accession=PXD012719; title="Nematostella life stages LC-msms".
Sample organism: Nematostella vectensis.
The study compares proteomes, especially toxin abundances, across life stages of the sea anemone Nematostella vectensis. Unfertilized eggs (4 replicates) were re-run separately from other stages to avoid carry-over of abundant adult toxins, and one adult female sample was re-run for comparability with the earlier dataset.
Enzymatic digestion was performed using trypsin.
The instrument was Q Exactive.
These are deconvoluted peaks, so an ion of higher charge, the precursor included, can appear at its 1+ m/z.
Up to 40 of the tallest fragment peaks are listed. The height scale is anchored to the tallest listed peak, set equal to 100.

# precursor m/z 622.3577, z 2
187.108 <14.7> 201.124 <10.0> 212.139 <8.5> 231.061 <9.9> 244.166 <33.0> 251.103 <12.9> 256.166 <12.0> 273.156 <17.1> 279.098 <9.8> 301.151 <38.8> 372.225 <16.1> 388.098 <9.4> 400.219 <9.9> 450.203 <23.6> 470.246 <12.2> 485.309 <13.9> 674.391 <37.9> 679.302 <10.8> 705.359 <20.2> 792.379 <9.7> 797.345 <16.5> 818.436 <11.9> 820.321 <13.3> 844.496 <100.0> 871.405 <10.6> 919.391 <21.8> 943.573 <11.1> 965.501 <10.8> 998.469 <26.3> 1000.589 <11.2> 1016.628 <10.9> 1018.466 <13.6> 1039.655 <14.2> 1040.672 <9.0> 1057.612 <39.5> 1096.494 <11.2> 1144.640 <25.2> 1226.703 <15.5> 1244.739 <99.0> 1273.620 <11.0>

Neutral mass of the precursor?
Subtract 1.00728 from the m/z and multiply the result by 2: 1242.701 Da.

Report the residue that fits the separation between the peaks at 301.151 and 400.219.
The gap amounts to 99.068; the matching residue is valine (V) at residue mass 99.068.

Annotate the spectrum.
* 244.17 = y2 +PK
* 674.39 = y6
* 844.50 = y8 +GI
* 943.57 = y9 +V
* 1000.59 = y10 +G
* 1057.61 = y11 +G
* 1144.64 = y12 +S
* 187.11 = b2 +VS
* 301.15 = b4 +GG
* 400.22 = b5 +V
* 273.16 = a4
* 372.23 = a5

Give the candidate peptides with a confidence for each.
  VSGGVGISVMLPK (confidence 99%)